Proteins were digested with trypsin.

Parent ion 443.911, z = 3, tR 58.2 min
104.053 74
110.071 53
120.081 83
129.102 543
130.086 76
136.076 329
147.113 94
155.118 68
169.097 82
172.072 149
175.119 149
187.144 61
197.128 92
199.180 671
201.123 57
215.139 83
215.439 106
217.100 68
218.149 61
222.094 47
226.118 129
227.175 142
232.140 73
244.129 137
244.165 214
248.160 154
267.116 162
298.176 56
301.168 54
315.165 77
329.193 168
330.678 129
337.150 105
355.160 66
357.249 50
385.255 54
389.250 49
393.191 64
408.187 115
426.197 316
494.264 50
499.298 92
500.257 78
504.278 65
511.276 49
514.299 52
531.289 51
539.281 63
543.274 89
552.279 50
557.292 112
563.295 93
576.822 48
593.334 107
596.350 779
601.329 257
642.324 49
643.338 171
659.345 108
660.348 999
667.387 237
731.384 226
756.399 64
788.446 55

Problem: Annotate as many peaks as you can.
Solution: 175.119 -> y_1 +R; 393.191 -> y_3 +M[Oxidation]A; 563.295 -> y_5 +GI; 660.348 -> y_6 +P; 330.678 -> y_6 2+; 731.384 -> y_7 +A; 552.279 -> y_10 2+ +EDK; 227.175 -> b_2 +LL; 329.193 -> y_3-CH4SO; 499.298 -> y_5-CH4SO; 596.350 -> y_6-CH4SO; 667.387 -> y_7-CH4SO; 543.274 -> y_10-H2O 2+; 199.180 -> a_2; 226.118 -> internal-APG; 315.165 -> internal-DKA; 104.053 -> imm M

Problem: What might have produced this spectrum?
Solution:
  LLEDKAPGIM[Oxidation]AR - almost certain, 99%

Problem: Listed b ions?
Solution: b2.